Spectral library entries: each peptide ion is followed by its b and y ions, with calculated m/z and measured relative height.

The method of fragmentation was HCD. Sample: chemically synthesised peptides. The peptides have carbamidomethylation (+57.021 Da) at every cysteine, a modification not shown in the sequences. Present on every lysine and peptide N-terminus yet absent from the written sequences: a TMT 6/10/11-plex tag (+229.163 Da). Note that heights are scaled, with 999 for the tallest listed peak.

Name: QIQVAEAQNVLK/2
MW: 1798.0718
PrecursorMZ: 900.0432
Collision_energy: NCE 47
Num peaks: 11
358.229 999 b1
376.276 250 y1
471.313 280 b2
489.360 110 y2
588.428 20 y3
599.371 330 b3
698.440 110 b4
702.471 20 y4
769.477 60 b5
898.520 50 b6
969.557 10 b7

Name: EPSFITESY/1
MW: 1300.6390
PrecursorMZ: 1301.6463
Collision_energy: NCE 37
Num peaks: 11
182.081 20 y1
269.113 40 y2
359.213 999 b1
456.266 140 b2
543.298 420 b3
690.366 629 b4
803.450 220 b5
904.498 110 b6
943.441 10 y8
1033.540 80 b7
1120.572 20 b8

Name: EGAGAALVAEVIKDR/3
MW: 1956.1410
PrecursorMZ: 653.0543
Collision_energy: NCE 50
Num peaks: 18
175.119 619 y1
290.146 50 y2
359.213 220 b1
416.234 180 b2
487.271 200 b3
544.293 639 b4
615.330 999 b5
647.404 30 y3
686.367 939 b6
760.488 30 y4
771.464 50 y13(2+)
799.451 280 b7
859.556 70 y5
898.520 40 b8
969.557 40 b9
988.599 40 y6
1059.636 130 y7
1158.704 50 y8

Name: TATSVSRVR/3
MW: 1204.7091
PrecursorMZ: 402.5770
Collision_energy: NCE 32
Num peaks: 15
175.119 999 y1
274.187 153 y2
331.218 163 b1
352.214 61 y6(2+)
402.255 856 b2
438.257 163 y8(2+)
466.772 326 b7(2+)
503.303 367 b3
516.306 173 b8(2+)
517.320 214 y4
590.335 673 b4
616.389 51 y5
689.403 71 b5
703.421 82 y6
875.506 82 y8

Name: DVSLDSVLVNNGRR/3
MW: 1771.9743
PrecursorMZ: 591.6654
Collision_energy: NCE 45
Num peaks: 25
175.119 749 y1
194.624 10 y3(2+)
251.646 10 y4(2+)
308.667 30 y5(2+)
331.220 40 y2
345.197 460 b1
358.202 30 y6(2+)
388.242 20 y3
414.744 60 y7(2+)
444.266 290 b2
464.278 20 y8(2+)
502.284 20 y4
507.794 140 y9(2+)
531.298 649 b3
616.327 30 y5
644.382 260 b4
665.365 30 y12(2+)
714.900 30 y13(2+)
715.396 110 y6
759.409 999 b5
846.441 569 b6
945.509 90 b7
1014.580 30 y9
1058.593 40 b8
1242.691 20 y11

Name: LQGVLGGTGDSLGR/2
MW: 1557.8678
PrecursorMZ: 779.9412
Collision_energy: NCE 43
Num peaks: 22
175.119 430 y1
232.140 120 y2
343.254 549 b1
345.224 100 y3
432.257 999 y4
471.313 290 b2
528.334 390 b3
547.283 30 y5
604.305 30 y6
627.403 290 b4
705.353 20 y7
740.487 110 b5
762.374 30 y8
797.508 60 b6
819.396 70 y9
854.530 40 b7
932.480 60 y10
955.577 10 b8
1031.548 20 y11
1088.569 50 y12
1127.626 40 b10
1216.628 30 y13

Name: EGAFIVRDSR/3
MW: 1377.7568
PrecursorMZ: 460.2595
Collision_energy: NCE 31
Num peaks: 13
175.119 40 y1
262.151 749 y2
359.213 20 b1
377.178 40 y3
416.234 20 b2
487.271 150 b3
501.800 40 b7(2+)
510.783 60 y9(2+)
559.314 999 b8(2+)
602.830 30 b9(2+)
634.340 230 b4
747.424 80 b5
846.492 10 b6

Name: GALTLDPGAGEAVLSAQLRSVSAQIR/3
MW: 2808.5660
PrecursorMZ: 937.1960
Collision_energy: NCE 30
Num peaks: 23
175.119 40 y1
287.192 10 b1
358.229 30 b2
471.313 40 b3
572.361 40 b4
685.445 30 b5
760.431 20 y7
799.970 30 y15(2+)
800.472 480 b6
893.003 10 y17(2+)
928.521 10 y18(2+)
954.546 10 b8
1005.558 999 y20(2+)
1025.583 30 b9
1063.072 40 y21(2+)
1118.629 10 b21(2+)
1119.614 30 y22(2+)
1170.138 40 y23(2+)
1211.647 30 b11
1226.680 20 y24(2+)
1261.692 30 b24(2+)
1262.198 30 y25(2+)
1318.234 30 b25(2+)